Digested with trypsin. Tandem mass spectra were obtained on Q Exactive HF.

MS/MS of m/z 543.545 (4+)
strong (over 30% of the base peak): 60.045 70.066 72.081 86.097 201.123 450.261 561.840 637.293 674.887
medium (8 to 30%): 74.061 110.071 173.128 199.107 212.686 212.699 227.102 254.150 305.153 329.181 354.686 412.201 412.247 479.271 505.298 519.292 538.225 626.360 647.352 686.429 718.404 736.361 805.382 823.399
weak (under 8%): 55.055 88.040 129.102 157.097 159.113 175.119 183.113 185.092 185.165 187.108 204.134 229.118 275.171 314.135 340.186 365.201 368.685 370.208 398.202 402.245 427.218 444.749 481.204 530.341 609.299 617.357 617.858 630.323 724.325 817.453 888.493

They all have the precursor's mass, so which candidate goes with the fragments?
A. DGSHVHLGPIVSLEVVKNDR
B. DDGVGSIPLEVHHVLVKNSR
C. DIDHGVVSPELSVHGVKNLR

Best fit: C
b and y ions matched to peaks: 1 for A, 1 for B and 21 for C.

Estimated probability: 99%
Ion assignments:
  60.045 imm(S)
  70.066 imm(P)
  72.081 imm(V)
  86.097 imm(L/I)
  88.040 a1
  110.071 imm(H)
  129.102 int. GV-CO
  157.097 int. GV
  159.113 int. VS-CO
  175.119 y1
  185.092 int. SP
  187.108 int. VS
  199.107 int. PE-CO
  201.123 a2
  227.102 int. PE
  229.118 b2
  275.171 y7^3+
  314.135 int. SPE
  340.186 int. PEL
  368.685 b7^2+
  402.245 y3
  412.201 b8^2+
  412.247 y7^2+
  427.218 int. SPEL
  450.261 y12^3+
  479.271 y13^3+
  481.204 b4
  505.298 y9^2+
  530.341 y4
  538.225 b5
  561.840 y10^2+
  609.299 a6
  617.357 y11-H2O^2+
  617.858 y11-H2O^2+ iso1
  626.360 y11^2+
  637.293 b6
  674.887 y12^2+
  686.429 y6
  718.404 y13^2+
  736.361 b7
  805.382 b8-H2O
  823.399 b8